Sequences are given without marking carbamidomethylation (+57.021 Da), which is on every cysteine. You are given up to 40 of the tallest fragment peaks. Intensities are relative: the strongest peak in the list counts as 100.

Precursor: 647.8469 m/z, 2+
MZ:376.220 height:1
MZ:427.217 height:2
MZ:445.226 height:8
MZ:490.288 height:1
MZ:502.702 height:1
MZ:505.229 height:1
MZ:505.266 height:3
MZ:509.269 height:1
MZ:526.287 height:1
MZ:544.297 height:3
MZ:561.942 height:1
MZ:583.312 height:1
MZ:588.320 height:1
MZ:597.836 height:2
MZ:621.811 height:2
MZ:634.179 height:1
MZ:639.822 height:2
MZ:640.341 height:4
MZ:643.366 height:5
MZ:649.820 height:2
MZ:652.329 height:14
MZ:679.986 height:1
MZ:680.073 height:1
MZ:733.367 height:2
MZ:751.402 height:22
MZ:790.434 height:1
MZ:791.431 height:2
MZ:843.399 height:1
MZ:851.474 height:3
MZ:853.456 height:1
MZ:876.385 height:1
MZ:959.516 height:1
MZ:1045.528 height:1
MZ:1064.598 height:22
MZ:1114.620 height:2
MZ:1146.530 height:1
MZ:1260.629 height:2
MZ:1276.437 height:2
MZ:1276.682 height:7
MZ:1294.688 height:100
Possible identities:
#1 TEK[+86.0368]VVFEQTK [good]
Elemental formula: C58H95N13O20
Precursor mass error: -1.8 ppm
Backbone bonds with an ion: 6 of 9
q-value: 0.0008
Protein: Triosephosphate isomerase (Tpi1, P17751)
Organism: Mus musculus
Specificity: one end was not made by the enzyme
Order not shown by the fragments: T1-E2, Q8-K10
Ion assignments:
m/z 376.220: y3
m/z 505.266: y4
m/z 652.329: y5
m/z 751.402: y6
m/z 1064.598: y8
m/z 445.226: b3
m/z 544.297: b4
m/z 643.366: b5
m/z 790.434: b6
m/z 588.320: y9-H2O(2+)
m/z 427.217: b3-H2O
m/z 526.287: b4-H2O
m/z 1294.688: prec

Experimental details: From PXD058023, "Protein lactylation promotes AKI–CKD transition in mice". The sample is from Mus musculus. The proteins were cleaved with trypsin. What were the spectra measured on? timsTOF Pro. Processing: isotope clusters collapsed and converted to charge 1; other peaks left as measured.